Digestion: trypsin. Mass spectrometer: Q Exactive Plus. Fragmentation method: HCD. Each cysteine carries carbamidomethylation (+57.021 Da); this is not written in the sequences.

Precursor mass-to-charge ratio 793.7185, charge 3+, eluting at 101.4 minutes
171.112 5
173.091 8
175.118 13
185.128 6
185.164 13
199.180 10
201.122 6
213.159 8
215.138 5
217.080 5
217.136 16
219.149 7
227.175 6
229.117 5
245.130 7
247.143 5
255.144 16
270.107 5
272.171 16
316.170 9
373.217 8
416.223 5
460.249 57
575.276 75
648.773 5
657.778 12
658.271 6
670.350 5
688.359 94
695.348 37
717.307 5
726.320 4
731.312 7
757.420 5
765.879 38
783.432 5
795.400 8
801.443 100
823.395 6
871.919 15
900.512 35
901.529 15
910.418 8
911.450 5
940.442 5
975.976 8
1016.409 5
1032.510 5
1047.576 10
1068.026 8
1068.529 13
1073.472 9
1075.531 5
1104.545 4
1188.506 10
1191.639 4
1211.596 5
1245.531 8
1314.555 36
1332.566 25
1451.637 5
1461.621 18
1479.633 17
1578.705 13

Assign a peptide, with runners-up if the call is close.
ATDSAVLHDYDGSFVILDSTPR
Certainty: very high

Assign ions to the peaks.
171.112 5 int(AV)
173.091 8 b(2)
175.118 13 y(1)
185.128 6 ?
185.164 13 int(VL-CO)
199.180 10 int(IL-CO)
201.122 6 int(LD-CO)
213.159 8 int(VL)
215.138 5 ?
217.080 5 int(TD)
217.136 16 ?
219.149 7 int(FV-CO)
227.175 6 int(IL)
229.117 5 int(LD)
245.130 7 ?
247.143 5 int(FV)
255.144 16 y(2)-NH3
270.107 5 b(3)-H2O
272.171 16 y(2)
316.170 9 ?
373.217 8 y(3)
416.223 5 ?
460.249 57 y(4)
575.276 75 y(5)
648.773 5 ?
657.778 12 b(13)-H2O²⁺
658.271 6 ?
670.350 5 y(6)-H2O
688.359 94 y(6)
695.348 37 ?
717.307 5 ?
726.320 4 ?
731.312 7 b(14)-H2O²⁺
757.420 5 ?
765.879 38 ?
783.432 5 y(7)-H2O
795.400 8 b(8)
801.443 100 y(7)
823.395 6 ?
871.919 15 ?
900.512 35 y(8)
901.529 15 ?
910.418 8 b(9)
911.450 5 ?
940.442 5 ?
975.976 8 ?
1016.409 5 ?
1032.510 5 ?
1047.576 10 y(9)
1068.026 8 ?
1068.529 13 ?
1073.472 9 ?
1075.531 5 ?
1104.545 4 ?
1188.506 10 b(11)
1191.639 4 y(11)
1211.596 5 ?
1245.531 8 b(12)
1314.555 36 b(13)-H2O
1332.566 25 b(13)
1451.637 5 a(14)
1461.621 18 b(14)-H2O
1479.633 17 b(14)
1578.705 13 b(15)

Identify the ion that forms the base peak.
At m/z 801.443 the ion is y(7), which denotes the last 7 residues (ILDSTPR), charge 1+.

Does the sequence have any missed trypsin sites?
Missed sites: 0.